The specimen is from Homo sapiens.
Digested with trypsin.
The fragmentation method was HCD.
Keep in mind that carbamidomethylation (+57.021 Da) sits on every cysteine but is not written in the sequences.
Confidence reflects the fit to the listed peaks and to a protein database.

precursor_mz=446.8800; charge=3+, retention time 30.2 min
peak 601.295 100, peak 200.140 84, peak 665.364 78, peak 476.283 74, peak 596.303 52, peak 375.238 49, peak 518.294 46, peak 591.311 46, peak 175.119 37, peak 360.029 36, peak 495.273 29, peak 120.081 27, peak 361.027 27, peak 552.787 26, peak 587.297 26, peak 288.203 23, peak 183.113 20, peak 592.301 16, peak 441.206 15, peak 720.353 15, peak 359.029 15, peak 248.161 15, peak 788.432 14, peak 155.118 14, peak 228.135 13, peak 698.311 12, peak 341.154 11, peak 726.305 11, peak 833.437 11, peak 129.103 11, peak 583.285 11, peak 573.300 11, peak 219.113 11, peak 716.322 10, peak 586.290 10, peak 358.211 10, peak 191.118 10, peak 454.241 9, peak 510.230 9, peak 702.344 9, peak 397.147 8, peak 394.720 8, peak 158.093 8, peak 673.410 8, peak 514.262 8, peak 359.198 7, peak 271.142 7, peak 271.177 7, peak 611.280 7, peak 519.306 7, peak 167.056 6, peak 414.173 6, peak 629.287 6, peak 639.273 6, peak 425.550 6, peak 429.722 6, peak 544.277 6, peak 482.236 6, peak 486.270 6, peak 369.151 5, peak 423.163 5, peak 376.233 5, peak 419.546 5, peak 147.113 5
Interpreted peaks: y1 +R (175.119), y2 +L (288.203), y3 +S (375.238), y4 +T (476.283), y5 +D (591.311), y6 +E (720.353), y7 +L (833.437), y8^2 +R (495.273), y9^2 +D (552.787), y10^2 +S (596.303), y1-NH3 (158.093), y2-NH3 (271.177), y3-NH3 (358.211), y5-H2O (573.300), y6-H2O (702.344), y8-H2O^2 (486.270), y9-NH3^2 (544.277), y10-H2O^2 (587.297), precursor-CH4SO^3 (425.550), precursor-NH3^3 (441.206), int(DRLE) (514.262)
Putative peptide: M(+15.99)SDRLEDTSLR
How sure: 90%
PTMs: oxidation on M1
Theoretical neutral mass: 1337.6245 Da
Matched intensity: 39%
Cleavages seen: 10 of 10
Protein: Rab11 family-interacting protein 4 (RAB11FIP4, Q86YS3)
Residues: 457-467
Neutral mass: 1337.618 Da
Order not fixed by the main ion series: none